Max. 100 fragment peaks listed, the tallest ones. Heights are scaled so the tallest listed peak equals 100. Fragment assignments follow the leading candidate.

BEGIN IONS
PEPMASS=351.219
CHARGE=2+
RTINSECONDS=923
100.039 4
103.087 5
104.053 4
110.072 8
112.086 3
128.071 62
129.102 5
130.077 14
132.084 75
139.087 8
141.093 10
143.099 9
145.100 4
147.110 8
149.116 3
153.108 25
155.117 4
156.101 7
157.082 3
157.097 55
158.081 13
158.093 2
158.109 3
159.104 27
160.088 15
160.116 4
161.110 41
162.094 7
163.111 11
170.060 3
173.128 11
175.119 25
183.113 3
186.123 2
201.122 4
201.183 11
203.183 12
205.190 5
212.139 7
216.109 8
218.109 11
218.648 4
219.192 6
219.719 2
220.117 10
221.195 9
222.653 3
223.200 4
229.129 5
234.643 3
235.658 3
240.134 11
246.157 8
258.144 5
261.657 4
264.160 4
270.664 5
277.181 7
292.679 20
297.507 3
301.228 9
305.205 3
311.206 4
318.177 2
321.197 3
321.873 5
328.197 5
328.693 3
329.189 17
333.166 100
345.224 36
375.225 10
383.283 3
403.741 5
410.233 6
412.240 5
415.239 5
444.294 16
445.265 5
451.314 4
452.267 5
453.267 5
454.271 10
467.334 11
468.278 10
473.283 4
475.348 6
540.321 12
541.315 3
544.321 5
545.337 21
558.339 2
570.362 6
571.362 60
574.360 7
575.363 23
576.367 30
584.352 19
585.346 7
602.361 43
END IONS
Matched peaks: 175.119 y1 +R, 345.224 y3 +AV, 444.294 y4 +V, 222.653 y4(2+), 545.337 y5 +T, 602.361 y6 +G, 157.097 b2 +VG, 258.144 b3 +T, 158.093 y1-NH3, 328.197 y3-NH3, 584.352 y6-H2O, 292.679 y6-H2O(2+), 139.087 b2-H2O, 240.134 b3-H2O, 129.102 a2, 112.086 imm(R-NH3)
Leading candidate: VGTVAVR
Confidence: 0.95
Molecular formula: C30H56N10O9
Share of listed intensity explained: 23%
Cleavages seen: 5 of 6
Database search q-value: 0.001
Protein match: Isobutyryl-CoA dehydrogenase, mitochondrial (C7M84_000471, A0A3R7MF26)
Organism: Penaeus vannamei

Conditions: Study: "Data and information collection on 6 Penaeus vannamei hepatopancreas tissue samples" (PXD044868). Sample: Penaeus vannamei. Conditions of this sample: material: hepatopancreas; treatment: white spot syndrome virus infection; time: 12 h post infection. Digestion: trypsin. MS/MS acquired on Q Exactive HF.